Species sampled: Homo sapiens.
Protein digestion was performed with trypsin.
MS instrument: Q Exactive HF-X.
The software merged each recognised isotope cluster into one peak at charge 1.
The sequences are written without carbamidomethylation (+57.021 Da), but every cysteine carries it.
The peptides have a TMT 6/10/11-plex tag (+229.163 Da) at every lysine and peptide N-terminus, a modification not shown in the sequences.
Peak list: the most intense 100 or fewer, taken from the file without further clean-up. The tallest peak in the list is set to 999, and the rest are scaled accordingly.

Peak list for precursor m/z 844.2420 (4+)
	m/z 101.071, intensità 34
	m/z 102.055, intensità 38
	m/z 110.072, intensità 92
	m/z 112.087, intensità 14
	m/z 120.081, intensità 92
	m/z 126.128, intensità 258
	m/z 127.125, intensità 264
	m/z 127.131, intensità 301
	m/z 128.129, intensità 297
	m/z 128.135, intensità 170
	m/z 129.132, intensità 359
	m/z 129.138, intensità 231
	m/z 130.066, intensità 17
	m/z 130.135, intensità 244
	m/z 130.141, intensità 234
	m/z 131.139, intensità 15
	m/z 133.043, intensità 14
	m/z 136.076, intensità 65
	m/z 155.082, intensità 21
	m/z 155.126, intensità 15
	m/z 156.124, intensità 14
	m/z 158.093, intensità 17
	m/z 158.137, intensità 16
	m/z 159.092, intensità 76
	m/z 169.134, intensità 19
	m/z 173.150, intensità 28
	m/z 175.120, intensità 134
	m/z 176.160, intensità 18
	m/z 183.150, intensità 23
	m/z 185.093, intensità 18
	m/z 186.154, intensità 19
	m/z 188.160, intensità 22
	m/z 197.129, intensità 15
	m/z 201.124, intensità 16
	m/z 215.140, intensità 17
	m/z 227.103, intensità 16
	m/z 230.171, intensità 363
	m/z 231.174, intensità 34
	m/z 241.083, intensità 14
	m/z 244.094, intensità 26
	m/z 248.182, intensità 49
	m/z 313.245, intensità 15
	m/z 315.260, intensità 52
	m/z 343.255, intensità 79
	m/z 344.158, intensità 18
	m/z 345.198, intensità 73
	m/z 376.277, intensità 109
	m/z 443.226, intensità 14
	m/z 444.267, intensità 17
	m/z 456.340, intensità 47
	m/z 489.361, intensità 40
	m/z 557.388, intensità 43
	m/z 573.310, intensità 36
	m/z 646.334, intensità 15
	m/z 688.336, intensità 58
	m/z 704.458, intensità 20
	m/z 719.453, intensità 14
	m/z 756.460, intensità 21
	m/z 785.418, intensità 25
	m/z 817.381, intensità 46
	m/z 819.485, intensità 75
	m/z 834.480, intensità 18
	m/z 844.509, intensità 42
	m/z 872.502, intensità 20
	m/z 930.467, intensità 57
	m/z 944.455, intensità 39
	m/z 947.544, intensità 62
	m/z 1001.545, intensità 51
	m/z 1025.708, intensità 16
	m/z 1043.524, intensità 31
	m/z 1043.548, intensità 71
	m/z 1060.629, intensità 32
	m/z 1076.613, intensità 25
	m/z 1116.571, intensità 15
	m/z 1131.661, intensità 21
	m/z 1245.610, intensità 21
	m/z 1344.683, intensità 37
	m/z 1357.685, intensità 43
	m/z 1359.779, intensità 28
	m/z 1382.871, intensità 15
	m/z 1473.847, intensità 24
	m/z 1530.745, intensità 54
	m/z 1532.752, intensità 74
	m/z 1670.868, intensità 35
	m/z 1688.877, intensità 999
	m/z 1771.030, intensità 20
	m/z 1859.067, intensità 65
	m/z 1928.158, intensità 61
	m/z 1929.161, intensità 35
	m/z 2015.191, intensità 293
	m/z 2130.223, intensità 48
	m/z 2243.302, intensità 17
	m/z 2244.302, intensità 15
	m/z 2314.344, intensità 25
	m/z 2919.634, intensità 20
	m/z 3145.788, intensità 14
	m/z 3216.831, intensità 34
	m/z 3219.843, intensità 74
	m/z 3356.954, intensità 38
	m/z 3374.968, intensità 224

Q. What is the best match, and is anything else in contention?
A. ILTFDQLALDSPKGCGTVLLSGPRK, very strong

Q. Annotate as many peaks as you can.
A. 101.071: imm. Q, 112.087: imm. R-NH3, 120.081: imm. F, 126.128: tag reporter, 127.125: tag reporter, 127.131: tag reporter, 128.129: tag reporter, 128.135: tag reporter, 129.132: tag reporter, 129.138: tag reporter, 130.135: tag reporter, 130.141: tag reporter, 131.139: tag reporter, 133.043: imm. C(cam), 230.171: intact tag, 231.174: intact tag M+1, 315.260: a1, 343.255: b1, 376.277: y1, 456.340: b2, 557.388: b3, 704.458: b4, 756.460: y5-NH3, 819.485: b5, 947.544: b6, 1060.629: b7, 1131.661: b8, 1359.779: b10, 1473.847: y12, 1928.158: y14, 1929.161: y14 M+1, 2015.191: y15, 2130.223: y16, 2243.302: y17, 2244.302: y17 M+1, 2314.344: y18

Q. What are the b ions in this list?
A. b1, b2, b3, b4, b5, b6, b7, b8 and b10.